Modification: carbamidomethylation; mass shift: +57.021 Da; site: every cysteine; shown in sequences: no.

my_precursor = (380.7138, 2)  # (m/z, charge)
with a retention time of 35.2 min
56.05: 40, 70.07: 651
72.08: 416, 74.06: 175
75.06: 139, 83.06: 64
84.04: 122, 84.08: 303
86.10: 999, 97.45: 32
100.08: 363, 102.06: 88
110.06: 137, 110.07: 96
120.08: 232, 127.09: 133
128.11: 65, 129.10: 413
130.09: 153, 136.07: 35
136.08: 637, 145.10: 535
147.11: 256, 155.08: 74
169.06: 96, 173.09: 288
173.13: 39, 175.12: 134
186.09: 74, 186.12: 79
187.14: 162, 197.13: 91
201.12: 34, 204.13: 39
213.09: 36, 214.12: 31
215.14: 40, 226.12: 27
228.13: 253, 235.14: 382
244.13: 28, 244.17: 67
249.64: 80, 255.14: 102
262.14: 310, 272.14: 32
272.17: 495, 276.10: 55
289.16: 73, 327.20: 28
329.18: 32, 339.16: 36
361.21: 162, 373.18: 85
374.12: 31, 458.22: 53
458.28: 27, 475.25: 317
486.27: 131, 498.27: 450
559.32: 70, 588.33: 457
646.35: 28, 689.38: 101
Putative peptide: ATLNVDK (99%)
Modified residues: none
Chemical formula: C32H57N9O12
Theoretical neutral mass: 759.4127 Da
Intensity explained: 45%
Residues the ladder does not order: none
Peaks accounted for:
- V immonium, 72.08
- T immonium, 74.06
- K-NH3 immonium, 84.08
- L/I immonium, 86.10
- y1-H2O, 129.10
- y1-NH3, 130.09
- a2, 145.10
- y1, 147.11
- b2-H2O, 155.08
- b2, 173.09
- y2-H2O, 244.13
- y2, 262.14
- int(LNV), 327.20
- int(TLN), 329.18
- y3, 361.21
- y4, 475.25
- y5, 588.33
- y6, 689.38

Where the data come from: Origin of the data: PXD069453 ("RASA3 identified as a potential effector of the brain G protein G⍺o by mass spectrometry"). Species: Mus musculus. Conditions of this sample: material: whole brain lysate immunoprecipitate; treatment: control IgG IP; extract: gel plug in-gel tryptic digest. Proteins were cut into peptides with trypsin. Setup: Q Exactive Plus, HCD.